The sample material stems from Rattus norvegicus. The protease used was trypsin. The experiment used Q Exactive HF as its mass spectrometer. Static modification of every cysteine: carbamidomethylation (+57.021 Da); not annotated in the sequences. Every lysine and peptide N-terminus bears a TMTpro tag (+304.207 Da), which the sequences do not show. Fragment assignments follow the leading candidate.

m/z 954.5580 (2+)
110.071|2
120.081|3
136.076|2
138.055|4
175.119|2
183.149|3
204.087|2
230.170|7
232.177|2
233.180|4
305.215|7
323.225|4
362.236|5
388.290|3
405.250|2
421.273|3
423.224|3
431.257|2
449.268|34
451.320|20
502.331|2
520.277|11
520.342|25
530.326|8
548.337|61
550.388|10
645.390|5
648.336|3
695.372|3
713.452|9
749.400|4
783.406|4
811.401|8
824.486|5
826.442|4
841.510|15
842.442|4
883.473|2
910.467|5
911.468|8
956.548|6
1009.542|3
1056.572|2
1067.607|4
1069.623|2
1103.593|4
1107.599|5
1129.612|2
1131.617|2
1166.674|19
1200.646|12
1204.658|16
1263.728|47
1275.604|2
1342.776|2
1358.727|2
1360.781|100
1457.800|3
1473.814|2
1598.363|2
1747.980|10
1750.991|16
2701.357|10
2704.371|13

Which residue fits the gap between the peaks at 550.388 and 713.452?
Subtraction gives 163.064, which matches the residue mass of tyrosine (Y) (163.063).

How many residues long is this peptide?
The peptide is 12 residues long.

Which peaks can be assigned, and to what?
136.076 immonium Y, 305.215 cleaved tag, 362.236 b1, 405.250 internal PPPL, 421.273 a2, 423.224 internal PPLD, 431.257 b2-H2O, 449.268 b2, 451.320 y1, 520.277 internal PPPLD, 520.342 a3, 530.326 b3-H2O, 548.337 b3, 550.388 y2, 645.390 b4, 648.336 internal PPPLDQ, 713.452 y3, 824.486 y4-NH3, 841.510 y4, 1067.607 b8, 1069.623 y6, 1166.674 y7, 1263.728 y8, 1342.776 y9-H2O, 1358.727 b10, 1360.781 y9, 1457.800 b11

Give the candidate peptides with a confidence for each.
GSVPPPLDQYVK - 99%